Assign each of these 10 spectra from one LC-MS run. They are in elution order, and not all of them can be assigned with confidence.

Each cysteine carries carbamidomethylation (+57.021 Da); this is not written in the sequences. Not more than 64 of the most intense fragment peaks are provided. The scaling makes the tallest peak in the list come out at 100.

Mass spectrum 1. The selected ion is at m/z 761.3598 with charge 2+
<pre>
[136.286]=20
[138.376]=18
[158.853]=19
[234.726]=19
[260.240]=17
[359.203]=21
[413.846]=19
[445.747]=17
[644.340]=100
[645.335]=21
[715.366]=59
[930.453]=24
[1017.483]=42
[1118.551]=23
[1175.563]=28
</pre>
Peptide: ATSSGTSSQAPSTPSR
ID confidence: 0.90
Not ruled out: none found
Explained intensity: 66%
Cleavages seen: 7 of 15
Measured neutral mass: 1520.705 Da
Order not fixed by the main ion series: A1-S4, S8-Q9, P11-T13, P14-R16
Ions assigned: 359.203 (y3), 644.340 (y6), 715.366 (y7), 930.453 (y9), 1017.483 (y10), 1118.551 (y11), 1175.563 (y12)

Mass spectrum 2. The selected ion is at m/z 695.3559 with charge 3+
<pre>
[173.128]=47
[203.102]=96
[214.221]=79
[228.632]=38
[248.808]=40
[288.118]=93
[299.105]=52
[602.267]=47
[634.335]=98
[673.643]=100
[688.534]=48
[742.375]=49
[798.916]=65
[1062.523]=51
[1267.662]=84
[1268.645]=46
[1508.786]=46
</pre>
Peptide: TEGLSITDPALDKVSEHGSK
ID confidence: 0.60
Not ruled out: anything else, probability 0.40
Measured neutral mass: 2083.046 Da
Ions assigned: 1267.662 (y12), 634.335 (y12++), 742.375 (y14++), 798.916 (y15++), 288.118 (b3), 203.102 (a2)

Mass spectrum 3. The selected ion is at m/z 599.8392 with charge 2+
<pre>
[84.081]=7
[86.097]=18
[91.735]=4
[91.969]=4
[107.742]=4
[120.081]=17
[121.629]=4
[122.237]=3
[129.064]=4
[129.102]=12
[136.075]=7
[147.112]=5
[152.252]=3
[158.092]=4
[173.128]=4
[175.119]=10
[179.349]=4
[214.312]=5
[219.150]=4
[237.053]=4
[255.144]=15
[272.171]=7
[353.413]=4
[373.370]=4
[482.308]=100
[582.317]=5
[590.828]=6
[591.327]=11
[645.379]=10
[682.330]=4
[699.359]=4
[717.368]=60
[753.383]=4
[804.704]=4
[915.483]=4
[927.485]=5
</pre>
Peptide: QLGFRDPLPR
ID confidence: 0.90
Not ruled out: none found
Explained intensity: 68%
Cleavages seen: 3 of 9
Measured neutral mass: 1197.664 Da
Order not fixed by the main ion series: Q1-D6, P7-L8
Ions assigned: 175.119 (y1), 272.171 (y2), 482.308 (y4), 717.368 (b6), 158.092 (y1-NH3), 255.144 (y2-NH3), 699.359 (b6-H2O), 590.828 (prec-H2O++), 591.327 (prec-NH3++), 86.097 (imm(L/I)), 120.081 (imm(F))

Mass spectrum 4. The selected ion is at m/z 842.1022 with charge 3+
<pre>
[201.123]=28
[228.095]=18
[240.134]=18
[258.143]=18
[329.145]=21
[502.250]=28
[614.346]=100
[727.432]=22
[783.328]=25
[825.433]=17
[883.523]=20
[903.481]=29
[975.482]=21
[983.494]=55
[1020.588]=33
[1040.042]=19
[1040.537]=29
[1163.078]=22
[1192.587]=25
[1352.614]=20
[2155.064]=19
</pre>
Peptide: VTGSTICGSDLHLYHGVIPQLEK
ID confidence: 0.90
Not ruled out: none found
Explained intensity: 63%
Cleavages seen: 9 of 22
Measured neutral mass: 2523.285 Da
Order not fixed by the main ion series: V1-T2, S4-T5, G8-Y14, G16-V17, P19-K23
Ions assigned: 614.346 (y5), 727.432 (y6), 883.523 (y8), 1020.588 (y9), 903.481 (y16++), 983.494 (y17++), 1040.042 (y18++), 201.123 (b2), 258.143 (b3), 240.134 (b3-H2O), 1040.537 (y18++ isotope)

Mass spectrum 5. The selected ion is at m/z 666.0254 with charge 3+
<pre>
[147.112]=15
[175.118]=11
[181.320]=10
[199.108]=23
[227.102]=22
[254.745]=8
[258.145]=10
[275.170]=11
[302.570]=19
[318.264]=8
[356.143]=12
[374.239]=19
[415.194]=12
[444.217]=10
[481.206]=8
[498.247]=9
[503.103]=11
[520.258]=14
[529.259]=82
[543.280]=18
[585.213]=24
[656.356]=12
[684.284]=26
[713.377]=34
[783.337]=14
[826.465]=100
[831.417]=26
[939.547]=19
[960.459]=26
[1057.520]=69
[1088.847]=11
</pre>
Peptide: LGLKADDLIPEENDVVQK
ID confidence: 0.90
Not ruled out: none found
Explained intensity: 77%
Cleavages seen: 8 of 17
Measured neutral mass: 1995.054 Da
Order not fixed by the main ion series: L1-D7, E12-V15
Ions assigned: 147.112 (y1), 275.170 (y2), 374.239 (y3), 831.417 (y7), 960.459 (y8), 1057.520 (y9), 529.259 (y9++), 713.377 (b7), 826.465 (b8), 939.547 (b9), 258.145 (y2-NH3), 520.258 (y9-H2O++), 199.108 (int PE-CO), 227.102 (int PE), 356.143 (int PEE), 585.213 (int PEEND), 684.284 (int PEENDV)

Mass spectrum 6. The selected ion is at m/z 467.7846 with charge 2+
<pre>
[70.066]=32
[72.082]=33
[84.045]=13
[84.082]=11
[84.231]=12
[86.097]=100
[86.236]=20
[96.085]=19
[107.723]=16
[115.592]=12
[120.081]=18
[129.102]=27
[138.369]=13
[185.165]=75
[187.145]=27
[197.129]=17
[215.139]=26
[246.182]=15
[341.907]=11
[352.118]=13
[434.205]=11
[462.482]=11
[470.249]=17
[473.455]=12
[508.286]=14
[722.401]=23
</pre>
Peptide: VITLFDVK
ID confidence: 0.90
Not ruled out: none found
Explained intensity: 65%
Cleavages seen: 3 of 7
Measured neutral mass: 933.555 Da
Order not fixed by the main ion series: V1-I2, T3-L4, F5-D6, V7-K8
Ions assigned: 246.182 (y2), 508.286 (y4), 722.401 (y6), 129.102 (y1-H2O), 185.165 (a2), 187.145 (int IT-CO), 197.129 (int IT-H2O), 215.139 (int IT), 72.082 (imm(V)), 84.082 (imm(K-NH3)), 86.097 (imm(L/I)), 120.081 (imm(F))

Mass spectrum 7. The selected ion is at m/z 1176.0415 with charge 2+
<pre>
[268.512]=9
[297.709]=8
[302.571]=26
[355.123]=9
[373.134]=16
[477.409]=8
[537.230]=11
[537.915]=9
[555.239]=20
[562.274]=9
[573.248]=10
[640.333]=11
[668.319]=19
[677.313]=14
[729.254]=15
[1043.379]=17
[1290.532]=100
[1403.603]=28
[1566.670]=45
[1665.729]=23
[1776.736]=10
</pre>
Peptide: EGADVTIVYLPEEEEDAQDTK
ID confidence: 0.90
Not ruled out: none found
Explained intensity: 74%
Cleavages seen: 8 of 20
Measured neutral mass: 2350.068 Da
Order not fixed by the main ion series: E1-D4, V5-T6, P11-E15, A17-K21
Ions assigned: 562.274 (y5), 677.313 (y6), 1290.532 (y11), 1403.603 (y12), 1566.670 (y13), 1665.729 (y14), 373.134 (b4), 573.248 (b6), 355.123 (b4-H2O), 555.239 (b6-H2O), 668.319 (b7-H2O), 729.254 (int PEEEED)

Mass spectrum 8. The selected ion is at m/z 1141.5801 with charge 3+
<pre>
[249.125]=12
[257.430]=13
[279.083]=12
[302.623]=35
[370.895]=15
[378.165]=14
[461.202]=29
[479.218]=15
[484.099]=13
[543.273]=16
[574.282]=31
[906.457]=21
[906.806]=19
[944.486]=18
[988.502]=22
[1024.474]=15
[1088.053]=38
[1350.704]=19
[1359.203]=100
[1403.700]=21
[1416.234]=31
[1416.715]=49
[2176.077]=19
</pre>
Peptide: TFETINPSTEKPIVAVYEASEKDVDTAVAAAR
ID confidence: 0.90
Not ruled out: none found
Explained intensity: 60%
Cleavages seen: 8 of 31
Measured neutral mass: 3421.718 Da
Order not fixed by the main ion series: T1-F2, P7-K11, P12-E18, A19-K22, D23-R32
Ions assigned: 988.502 (y10), 1403.700 (y14), 1088.053 (y21++), 1359.203 (y26++), 1416.234 (y27++), 249.125 (b2), 378.165 (b3), 479.218 (b4), 1350.704 (y26-NH3++), 461.202 (b4-H2O), 574.282 (b5-H2O), 543.273 (int PSTEK)

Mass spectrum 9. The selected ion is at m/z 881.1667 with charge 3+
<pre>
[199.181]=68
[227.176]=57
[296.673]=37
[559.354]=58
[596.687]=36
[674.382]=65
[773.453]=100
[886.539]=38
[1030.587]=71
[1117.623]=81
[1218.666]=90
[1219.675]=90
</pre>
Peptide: LIEFPSVLLPSNITSGSIVDITVAR
ID confidence: 0.90
Not ruled out: none found
Explained intensity: 91%
Cleavages seen: 8 of 24
Measured neutral mass: 2640.478 Da
Order not fixed by the main ion series: E3-I13, G16-S17, I21-R25
Ions assigned: 559.354 (y5), 674.382 (y6), 773.453 (y7), 886.539 (y8), 1030.587 (y10), 1117.623 (y11), 1218.666 (y12), 227.176 (b2), 199.181 (a2), 1219.675 (y12 isotope)

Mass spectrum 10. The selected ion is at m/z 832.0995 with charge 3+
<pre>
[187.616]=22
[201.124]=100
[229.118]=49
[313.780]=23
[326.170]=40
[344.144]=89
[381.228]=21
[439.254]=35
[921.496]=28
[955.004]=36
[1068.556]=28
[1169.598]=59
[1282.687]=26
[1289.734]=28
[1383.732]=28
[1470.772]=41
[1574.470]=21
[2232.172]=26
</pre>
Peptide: DLDIEPVELSTLTFHYLLGYR
ID confidence: 0.90
Not ruled out: none found
Explained intensity: 80%
Cleavages seen: 9 of 20
Measured neutral mass: 2493.277 Da
Order not fixed by the main ion series: D1-L2, I4-E5, P6-L9, H15-R21
Ions assigned: 921.496 (y7), 1068.556 (y8), 1169.598 (y9), 1282.687 (y10), 1383.732 (y11), 1470.772 (y12), 955.004 (y16++), 229.118 (b2), 344.144 (b3), 201.124 (a2), 326.170 (int EPV), 439.254 (int IEPV)

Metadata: The sample analysed here came from Aspergillus brasiliensis CBS 101740. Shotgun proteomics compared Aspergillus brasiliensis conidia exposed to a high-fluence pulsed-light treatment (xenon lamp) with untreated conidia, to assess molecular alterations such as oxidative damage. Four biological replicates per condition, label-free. Sample conditions: strain: CBS 101740; material: conidia; treatment: pulsed light; dose: 1.24 J/cm2. Proteins were subjected to digestion with trypsin. Acquisition was done on Q Exactive HF.